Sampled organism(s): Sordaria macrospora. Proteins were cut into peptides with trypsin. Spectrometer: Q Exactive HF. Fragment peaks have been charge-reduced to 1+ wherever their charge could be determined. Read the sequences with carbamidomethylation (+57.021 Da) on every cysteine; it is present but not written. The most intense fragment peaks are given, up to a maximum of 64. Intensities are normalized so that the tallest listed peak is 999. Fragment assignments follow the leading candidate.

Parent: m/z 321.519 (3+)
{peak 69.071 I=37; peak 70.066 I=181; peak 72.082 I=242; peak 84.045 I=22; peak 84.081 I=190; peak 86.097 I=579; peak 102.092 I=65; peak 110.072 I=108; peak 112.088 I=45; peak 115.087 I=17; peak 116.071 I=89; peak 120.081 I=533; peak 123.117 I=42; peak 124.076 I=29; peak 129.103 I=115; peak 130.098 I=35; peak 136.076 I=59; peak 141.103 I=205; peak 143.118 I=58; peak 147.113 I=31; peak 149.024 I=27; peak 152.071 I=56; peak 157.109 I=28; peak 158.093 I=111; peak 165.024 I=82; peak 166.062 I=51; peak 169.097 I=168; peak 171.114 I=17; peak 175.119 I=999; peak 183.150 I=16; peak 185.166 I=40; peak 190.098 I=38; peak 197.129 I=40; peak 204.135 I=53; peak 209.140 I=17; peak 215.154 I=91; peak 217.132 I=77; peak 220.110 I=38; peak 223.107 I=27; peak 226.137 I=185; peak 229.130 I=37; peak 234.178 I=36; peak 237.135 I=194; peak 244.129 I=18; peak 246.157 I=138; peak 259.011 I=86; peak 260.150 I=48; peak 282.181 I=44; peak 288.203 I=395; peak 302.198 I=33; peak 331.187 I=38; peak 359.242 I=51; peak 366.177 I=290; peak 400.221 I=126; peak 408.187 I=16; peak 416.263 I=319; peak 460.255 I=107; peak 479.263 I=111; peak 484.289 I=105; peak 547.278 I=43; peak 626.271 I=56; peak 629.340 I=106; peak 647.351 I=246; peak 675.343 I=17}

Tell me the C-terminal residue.
It is arginine (R).

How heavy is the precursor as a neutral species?
Mass (neutral) 961.535 Da, computed as (m/z − 1.00728) × 3.

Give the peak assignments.
175.119: y1, 246.157: y2, 359.242: y3, 416.263: y4, 244.129: b2, 400.221: b4, 157.109: y1-H2O, 158.093: y1-NH3, 229.130: y2-NH3, 143.118: GL-CO internal, 171.114: GL internal, 72.082: imm. V, 84.081: imm. K-NH3, 86.097: imm. L/I, 112.088: imm. R-NH3, 120.081: imm. F

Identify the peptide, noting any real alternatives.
{"KN(deam)GVFGLAR": "high, 99%"}

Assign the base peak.
m/z: 175.119 | Ion: y1 | Description: the last residue (R), charge 1+

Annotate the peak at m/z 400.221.
m/z 400.221 is labelled b4, which refers to the first 4 residues (KNGV), charge 1+.